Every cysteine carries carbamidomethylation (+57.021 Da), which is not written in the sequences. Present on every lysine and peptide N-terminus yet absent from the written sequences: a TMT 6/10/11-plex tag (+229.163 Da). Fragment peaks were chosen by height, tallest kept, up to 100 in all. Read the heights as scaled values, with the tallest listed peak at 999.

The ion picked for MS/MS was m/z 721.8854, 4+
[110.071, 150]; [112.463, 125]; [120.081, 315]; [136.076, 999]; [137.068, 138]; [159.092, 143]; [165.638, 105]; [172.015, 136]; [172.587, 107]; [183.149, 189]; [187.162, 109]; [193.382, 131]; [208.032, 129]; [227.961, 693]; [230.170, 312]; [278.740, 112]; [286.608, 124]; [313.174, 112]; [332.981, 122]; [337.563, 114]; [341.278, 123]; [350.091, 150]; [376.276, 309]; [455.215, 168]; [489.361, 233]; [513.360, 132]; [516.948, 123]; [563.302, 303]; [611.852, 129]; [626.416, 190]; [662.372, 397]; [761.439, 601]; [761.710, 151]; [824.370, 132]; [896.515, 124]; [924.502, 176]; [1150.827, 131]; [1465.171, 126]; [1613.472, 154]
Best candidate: GFEVVYM[+15.9949]TEPIDEYVIQHLK [fairly confident, 90%]
Mods: oxidation on M7; Monoisotopic mass: 2883.5134 Da; Intensity explained: 51%; Bond coverage: 7 of 19; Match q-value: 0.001; Stretches of unproven order: G1-E3, M7-Q17
Annotation: immonium H 110.071 | immonium F 120.081 | immonium Y 136.076 | tag ion 230.170 | y1 376.276 | internal-EPID 455.215 | y2 489.361 | b3 563.302 | y3 626.416 | b4 662.372 | b5 761.439 | b6 924.502

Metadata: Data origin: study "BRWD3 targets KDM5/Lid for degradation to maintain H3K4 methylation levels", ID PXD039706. Origin (species): Drosophila melanogaster. Sample conditions: material: embryos; time: 18-24 h after egg laying; extract: anti-HA immunoprecipitation; mixed conditions: BRWD3-HA IP and Oregon-R control IP, 3 replicates each. The peptides result from digestion with trypsin. Spectra were acquired by HCD fragmentation; the instrument was Orbitrap Fusion.